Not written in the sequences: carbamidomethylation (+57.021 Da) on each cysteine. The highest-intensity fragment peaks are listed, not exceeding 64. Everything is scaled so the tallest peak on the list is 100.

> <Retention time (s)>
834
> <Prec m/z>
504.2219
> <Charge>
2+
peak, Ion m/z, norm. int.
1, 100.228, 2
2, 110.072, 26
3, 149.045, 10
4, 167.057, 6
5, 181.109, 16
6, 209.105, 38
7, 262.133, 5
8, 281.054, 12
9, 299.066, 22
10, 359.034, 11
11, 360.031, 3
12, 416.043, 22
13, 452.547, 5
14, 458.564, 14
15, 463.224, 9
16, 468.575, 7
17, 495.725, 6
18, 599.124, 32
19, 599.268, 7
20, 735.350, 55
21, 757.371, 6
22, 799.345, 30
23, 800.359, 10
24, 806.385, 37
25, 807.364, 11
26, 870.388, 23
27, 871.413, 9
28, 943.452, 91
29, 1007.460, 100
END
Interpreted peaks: y4+ (599.268); y6+ (799.345); y7+ (870.388); b2+ (209.105); y7-CH4SO+ (806.385); b3-H2O+ (262.133); a2+ (181.109); imm(H) (110.072)
Sequence: HAAEYNM[Oxidation]R
Est. probability: 0.90
Modified residues: oxidation on M7
Chemical formula: C41H62N14O14S
Theoretical neutral mass: 1006.4291 Da
Error: +0.2 ppm
Backbone bonds with an ion: 3 of 7
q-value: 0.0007
Measured neutral mass: 1006.429 Da
Residues the ladder does not order: A3-E4, Y5-R8

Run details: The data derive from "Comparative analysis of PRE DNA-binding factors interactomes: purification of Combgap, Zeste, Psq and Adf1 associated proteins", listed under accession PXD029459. Organism: Drosophila melanogaster. Recorded for this sample: strain: S2 cells; material: nuclear extract; extract: immunoprecipitation eluate. The proteins had been digested by trypsin. Instrument: Orbitrap Fusion Lumos.